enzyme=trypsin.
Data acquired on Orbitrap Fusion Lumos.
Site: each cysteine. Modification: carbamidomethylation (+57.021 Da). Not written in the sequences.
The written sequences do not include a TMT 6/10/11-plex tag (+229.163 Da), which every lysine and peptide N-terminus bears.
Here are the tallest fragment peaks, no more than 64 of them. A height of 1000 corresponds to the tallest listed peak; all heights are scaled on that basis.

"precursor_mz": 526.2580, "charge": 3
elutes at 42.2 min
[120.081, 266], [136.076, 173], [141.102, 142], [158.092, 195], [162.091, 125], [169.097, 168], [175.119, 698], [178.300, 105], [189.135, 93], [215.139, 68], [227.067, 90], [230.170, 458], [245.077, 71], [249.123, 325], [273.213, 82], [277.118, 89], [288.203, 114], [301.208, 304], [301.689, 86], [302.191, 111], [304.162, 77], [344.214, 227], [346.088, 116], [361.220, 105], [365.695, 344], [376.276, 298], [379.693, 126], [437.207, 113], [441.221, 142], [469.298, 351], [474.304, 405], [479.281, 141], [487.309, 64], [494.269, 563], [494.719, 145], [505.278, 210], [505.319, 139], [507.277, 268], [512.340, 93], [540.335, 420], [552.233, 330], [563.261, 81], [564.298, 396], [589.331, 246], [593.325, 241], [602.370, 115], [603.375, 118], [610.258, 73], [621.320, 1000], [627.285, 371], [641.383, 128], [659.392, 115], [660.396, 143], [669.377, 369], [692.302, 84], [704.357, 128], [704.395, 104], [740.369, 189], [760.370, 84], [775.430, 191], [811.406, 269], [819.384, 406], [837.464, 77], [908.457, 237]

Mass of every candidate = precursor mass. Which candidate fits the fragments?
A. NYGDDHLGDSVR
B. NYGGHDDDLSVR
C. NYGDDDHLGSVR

B fits best. Per candidate, the matched b and y ions number 5 for A, 14 for B and 5 for C.

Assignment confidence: high, 99%
Assignments: 175.119 y1, 361.220 y3, 474.304 y4, 589.331 y5, 704.357 y6, 819.384 y7, 344.214 b1, 507.277 b2, 564.298 b3, 621.320 b4, 379.693 b5²⁺, 437.207 b6²⁺, 494.719 b7²⁺, 552.233 b8²⁺, 158.092 y1-NH3, 740.369 b5-H2O, 479.281 a2, 593.325 a4, 346.088 int(DDD), 136.076 imm. Y, 230.170 tag ion